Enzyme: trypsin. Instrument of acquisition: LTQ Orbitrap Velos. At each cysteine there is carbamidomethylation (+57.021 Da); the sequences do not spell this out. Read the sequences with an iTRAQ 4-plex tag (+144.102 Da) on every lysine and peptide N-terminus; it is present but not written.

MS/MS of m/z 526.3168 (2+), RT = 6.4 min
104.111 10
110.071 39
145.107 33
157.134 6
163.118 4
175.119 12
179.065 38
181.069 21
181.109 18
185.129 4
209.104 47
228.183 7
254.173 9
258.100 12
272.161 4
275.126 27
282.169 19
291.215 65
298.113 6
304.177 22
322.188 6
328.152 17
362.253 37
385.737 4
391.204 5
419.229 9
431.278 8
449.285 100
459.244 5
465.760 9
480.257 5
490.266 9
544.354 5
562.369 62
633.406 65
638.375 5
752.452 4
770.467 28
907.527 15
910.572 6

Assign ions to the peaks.
291.215 → y1
362.253 → y2
449.285 → y3
562.369 → y4
633.406 → y5
770.467 → y6
385.737 → y6++
282.169 → b1
419.229 → b2
490.266 → b3
431.278 → y3-H2O
544.354 → y4-H2O
752.452 → y6-H2O
254.173 → a1
157.134 → int. AI-CO
181.109 → int. HA-CO
185.129 → int. AI
209.104 → int. HA
272.161 → int. AIS
322.188 → int. HAI
110.071 → immonium H
145.107 → whole tag

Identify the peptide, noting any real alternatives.
  HHAISAK	99%

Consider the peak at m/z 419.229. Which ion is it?
m/z 419.229: b2, the first 2 residues (HH), charge 1+.